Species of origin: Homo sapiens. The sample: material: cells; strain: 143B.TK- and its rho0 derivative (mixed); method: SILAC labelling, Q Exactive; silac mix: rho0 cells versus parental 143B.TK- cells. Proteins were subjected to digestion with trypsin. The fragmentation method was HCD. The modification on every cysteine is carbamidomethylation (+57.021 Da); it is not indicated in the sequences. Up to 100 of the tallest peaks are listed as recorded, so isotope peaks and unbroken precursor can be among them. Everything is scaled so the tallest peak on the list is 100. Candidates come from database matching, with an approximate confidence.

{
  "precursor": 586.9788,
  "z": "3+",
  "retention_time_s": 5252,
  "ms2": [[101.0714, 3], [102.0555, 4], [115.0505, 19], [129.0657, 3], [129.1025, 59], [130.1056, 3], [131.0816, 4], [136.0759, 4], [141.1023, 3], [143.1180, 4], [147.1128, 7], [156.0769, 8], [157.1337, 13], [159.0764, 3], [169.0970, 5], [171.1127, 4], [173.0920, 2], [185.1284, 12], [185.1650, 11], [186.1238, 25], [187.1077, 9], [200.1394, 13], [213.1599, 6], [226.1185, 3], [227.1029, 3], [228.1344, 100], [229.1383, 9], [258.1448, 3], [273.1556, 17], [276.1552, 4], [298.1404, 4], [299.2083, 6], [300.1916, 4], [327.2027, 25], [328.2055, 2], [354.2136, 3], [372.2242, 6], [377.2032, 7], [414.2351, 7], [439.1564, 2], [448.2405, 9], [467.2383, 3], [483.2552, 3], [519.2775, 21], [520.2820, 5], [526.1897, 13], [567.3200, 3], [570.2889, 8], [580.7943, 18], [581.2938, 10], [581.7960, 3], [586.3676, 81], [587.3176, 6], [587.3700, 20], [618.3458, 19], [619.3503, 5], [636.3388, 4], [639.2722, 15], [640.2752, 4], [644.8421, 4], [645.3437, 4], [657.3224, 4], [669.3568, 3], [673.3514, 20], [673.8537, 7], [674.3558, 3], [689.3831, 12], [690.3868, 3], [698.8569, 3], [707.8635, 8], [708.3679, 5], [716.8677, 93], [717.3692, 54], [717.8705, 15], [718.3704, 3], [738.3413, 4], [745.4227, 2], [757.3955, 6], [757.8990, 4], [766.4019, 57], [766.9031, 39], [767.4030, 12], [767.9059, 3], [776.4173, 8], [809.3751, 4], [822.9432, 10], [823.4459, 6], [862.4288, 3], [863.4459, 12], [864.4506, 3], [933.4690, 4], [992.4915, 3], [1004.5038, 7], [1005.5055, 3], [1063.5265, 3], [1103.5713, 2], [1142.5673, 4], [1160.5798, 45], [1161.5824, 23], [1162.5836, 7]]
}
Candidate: [Carbamyl]-ALVSGKPAESSAVAATEK (99%)
Elemental formula: C74H127N21O28 | Monoisotopic mass: 1757.9159 Da | Precursor error: -0.8 ppm | Explained intensity: 79% | Cleavages seen: 17 of 17 | Species: Homo sapiens | Observed mass: 1757.915 Da | Order not fixed by the main ion series: none
Explained peaks: b2 at 228.13, y15++ at 716.87, y1-H2O at 129.10, y16++ at 766.40, y15++ isotope at 717.37, y12 at 1160.58, y16++ isotope at 766.90, b3 at 327.20, int(GK) at 186.12, y12 isotope at 1161.58, y5 at 519.28, y14++ at 673.35, b1 at 115.05, y6 at 618.35, y12++ at 580.79, int(SGK) at 273.16, y15++ 2nd isotope at 717.87, a2 at 200.14, y16++ 2nd isotope at 767.40, y7 at 689.38, y9 at 863.45, int(LV-CO) at 185.17, y12++ isotope at 581.29, y17++ at 822.94, b2 isotope at 229.14, y4 at 448.24, int(VS) at 187.11, y8 at 776.42, y15-H2O++ at 707.86, y14++ isotope at 673.85, y12 2nd isotope at 1162.58, y3 at 377.20, y1 at 147.11, b4 at 414.24, a3 at 299.21, int(LV) at 213.16, int(VSGK) at 372.22, y17++ isotope at 823.45, y16-H2O++ at 757.40, y5 isotope at 520.28, int(PA) at 169.10, y15-H2O++ isotope at 708.37, y6 isotope at 619.35, int(AV-CO) at 143.12, y13++ at 644.84, Imm-E at 102.06, int(AV) at 171.11, y13++ isotope at 645.34, int(PAE) at 298.14, y12-H2O at 1142.57, int(SA-CO) at 131.08, y2 at 276.16, y16-H2O++ isotope at 757.90, int(LVS) at 300.19, y9 isotope at 864.45, y10 at 992.49, y12++ 2nd isotope at 581.80, y14++ 2nd isotope at 674.36, int(SA) at 159.08, y11 at 1063.53, int(GKPA) at 354.21, y2-H2O at 258.14, y16++ 3rd isotope at 767.91, int(PA-CO) at 141.10, y7 isotope at 690.39, b10-H2O++ at 483.26, y1-H2O isotope at 130.11, y15++ 3rd isotope at 718.37, b3 isotope at 328.21, int(AT) at 173.09